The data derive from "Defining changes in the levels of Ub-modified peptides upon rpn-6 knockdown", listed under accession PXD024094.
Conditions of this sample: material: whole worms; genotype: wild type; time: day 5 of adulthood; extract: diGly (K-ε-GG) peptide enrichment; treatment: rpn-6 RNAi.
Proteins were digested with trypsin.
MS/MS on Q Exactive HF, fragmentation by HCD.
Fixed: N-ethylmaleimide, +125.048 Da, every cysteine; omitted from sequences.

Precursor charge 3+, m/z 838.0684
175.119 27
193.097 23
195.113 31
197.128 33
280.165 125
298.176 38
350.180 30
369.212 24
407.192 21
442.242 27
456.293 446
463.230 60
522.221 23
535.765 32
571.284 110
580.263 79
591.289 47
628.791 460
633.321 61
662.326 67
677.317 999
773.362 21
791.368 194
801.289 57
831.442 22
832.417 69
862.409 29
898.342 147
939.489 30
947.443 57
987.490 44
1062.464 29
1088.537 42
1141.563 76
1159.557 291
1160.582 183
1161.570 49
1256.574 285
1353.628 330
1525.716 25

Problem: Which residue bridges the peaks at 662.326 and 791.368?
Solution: Subtraction gives 129.042, which matches the residue mass of glutamate (E) (129.043).

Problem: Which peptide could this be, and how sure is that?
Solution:
1. GYK(gg)GAAEPVTAPPPDDSSSDPLAR (0.99)

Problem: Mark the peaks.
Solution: 175.119 y1 | 456.293 y4 | 832.417 y8 | 947.443 y9 | 1062.464 y10 | 580.263 y11++ | 1256.574 y12 | 628.791 y12++ | 1353.628 y13 | 677.317 y13++ | 1525.716 y15 | 463.230 b3 | 591.289 b5 | 662.326 b6 | 791.368 b7 | 987.490 b9 | 1088.537 b10 | 773.362 b7-H2O | 535.765 b10-H2O++ | 1141.563 b11-H2O | 571.284 b11-H2O++ | 193.097 a2 | 195.113 internal PP | 197.128 internal PV | 280.165 internal PVT-H2O | 298.176 internal PVT | 369.212 internal PVTA | 407.192 internal PPPD | 442.242 internal K(gg)GAA | 522.221 internal PPPDD